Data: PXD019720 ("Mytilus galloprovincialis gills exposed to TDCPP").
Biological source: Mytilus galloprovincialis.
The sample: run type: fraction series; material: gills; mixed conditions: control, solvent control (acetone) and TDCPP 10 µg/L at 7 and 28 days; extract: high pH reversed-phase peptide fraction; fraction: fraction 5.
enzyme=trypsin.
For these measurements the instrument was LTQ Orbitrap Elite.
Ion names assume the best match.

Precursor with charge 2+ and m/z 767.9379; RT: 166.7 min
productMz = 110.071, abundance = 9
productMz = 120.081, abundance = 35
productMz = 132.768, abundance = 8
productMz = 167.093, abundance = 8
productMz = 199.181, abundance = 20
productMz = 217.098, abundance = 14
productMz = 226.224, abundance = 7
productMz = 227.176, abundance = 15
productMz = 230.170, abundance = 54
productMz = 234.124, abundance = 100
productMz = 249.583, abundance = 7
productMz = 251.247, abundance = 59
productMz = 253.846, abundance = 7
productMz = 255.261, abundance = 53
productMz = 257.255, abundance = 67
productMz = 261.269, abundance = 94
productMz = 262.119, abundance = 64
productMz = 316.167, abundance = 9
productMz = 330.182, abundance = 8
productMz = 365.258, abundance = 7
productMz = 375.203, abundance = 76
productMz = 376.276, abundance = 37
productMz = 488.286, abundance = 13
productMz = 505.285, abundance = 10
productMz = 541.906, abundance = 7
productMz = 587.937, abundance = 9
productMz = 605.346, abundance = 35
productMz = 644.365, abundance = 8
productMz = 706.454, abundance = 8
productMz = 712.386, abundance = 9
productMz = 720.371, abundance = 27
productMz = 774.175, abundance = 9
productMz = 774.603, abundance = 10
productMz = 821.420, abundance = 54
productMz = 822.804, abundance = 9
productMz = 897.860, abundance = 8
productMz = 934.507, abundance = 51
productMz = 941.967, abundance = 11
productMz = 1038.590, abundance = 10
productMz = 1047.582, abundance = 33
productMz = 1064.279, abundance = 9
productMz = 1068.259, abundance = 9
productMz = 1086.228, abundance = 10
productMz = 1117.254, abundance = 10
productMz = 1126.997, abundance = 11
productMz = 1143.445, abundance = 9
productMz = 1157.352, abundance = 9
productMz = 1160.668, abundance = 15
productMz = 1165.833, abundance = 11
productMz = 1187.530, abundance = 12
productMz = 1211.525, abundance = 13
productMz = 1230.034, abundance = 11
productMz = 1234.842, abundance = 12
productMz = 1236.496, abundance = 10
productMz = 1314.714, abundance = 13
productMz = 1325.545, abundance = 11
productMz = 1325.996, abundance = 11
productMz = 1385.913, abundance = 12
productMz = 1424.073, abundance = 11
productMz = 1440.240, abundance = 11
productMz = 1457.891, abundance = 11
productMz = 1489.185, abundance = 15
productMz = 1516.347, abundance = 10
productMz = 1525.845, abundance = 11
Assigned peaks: 234.124 is a2; 375.203 is b3; 262.119 is b2; 230.170 is intact tag; 821.420 is y5; 934.507 is y6; 376.276 is y1; 605.346 is y3; 120.081 is imm. F; 1047.582 is y7; 720.371 is y4; 199.181 is int. IL-CO; 227.176 is int. IL; 1160.668 is y8; 488.286 is b4
Interpretation: NFILLLTDNDK(+229.16)
Assignment confidence: 99%
Competing matches: nothing close
Precursor error: +0.5 ppm | Matched intensity: 47% | Cleavages seen: 8 of 10 | Residues whose order the peaks leave open: N1-F2, N9-D10